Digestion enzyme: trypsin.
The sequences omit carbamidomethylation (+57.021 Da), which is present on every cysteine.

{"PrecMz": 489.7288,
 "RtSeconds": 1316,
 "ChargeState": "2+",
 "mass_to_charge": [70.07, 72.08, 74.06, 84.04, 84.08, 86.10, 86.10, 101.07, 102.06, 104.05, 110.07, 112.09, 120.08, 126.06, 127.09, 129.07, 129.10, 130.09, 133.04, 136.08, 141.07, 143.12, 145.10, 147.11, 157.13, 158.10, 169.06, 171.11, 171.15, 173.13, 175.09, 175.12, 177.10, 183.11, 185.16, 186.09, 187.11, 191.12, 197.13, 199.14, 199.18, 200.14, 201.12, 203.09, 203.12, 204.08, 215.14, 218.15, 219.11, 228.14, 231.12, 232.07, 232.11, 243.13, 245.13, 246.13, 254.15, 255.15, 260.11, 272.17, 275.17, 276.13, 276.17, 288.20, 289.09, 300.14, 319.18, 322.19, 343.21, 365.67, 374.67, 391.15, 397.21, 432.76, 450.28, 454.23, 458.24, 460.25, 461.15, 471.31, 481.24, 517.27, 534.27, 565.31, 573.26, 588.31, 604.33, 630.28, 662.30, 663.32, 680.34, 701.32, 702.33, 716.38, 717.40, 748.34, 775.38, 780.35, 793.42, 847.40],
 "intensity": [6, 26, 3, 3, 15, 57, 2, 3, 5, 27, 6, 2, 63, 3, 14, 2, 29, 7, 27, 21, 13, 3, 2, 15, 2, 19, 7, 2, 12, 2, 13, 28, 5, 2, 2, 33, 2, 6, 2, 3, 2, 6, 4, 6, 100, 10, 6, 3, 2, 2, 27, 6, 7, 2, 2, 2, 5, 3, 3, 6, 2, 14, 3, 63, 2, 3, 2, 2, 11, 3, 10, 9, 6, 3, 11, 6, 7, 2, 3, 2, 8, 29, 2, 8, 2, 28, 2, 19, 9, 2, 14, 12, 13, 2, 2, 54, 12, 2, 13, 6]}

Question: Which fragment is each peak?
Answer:
175.12: y1+ +R
288.20: y2+ +I
460.25: y4+ +GD
517.27: y5+ +G
588.31: y6+ +A
748.34: y7+ +C
374.67: y7++
847.40: y8+ +V
231.12: b2+ +MV
391.15: b3+ +C
365.67: y7-H2O++
203.12: a2+
101.07: int AG-CO
129.07: int AG
186.09: int AGG
204.08: int CA-CO
232.07: int CA
260.11: int VC
289.09: int CAG
72.08: immonium V
86.10: immonium L/I
104.05: immonium M
112.09: immonium R-NH3
133.04: immonium C(cam)

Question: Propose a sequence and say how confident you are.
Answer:
#1 MVCAGGDIR | confident

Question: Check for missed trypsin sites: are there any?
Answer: No missed sites.

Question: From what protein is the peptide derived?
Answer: Chymotrypsin-like elastase family member 3B (CELA3B, P08861, Homo sapiens), residues 202 to 210.

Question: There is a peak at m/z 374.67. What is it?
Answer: Identity of m/z 374.67: y7++ - the last 7 residues (CAGGDIR), charge 2+.

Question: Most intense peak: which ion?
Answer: The peak at m/z 203.12 is a2+: the first 2 residues (MV), charge 1+, minus CO.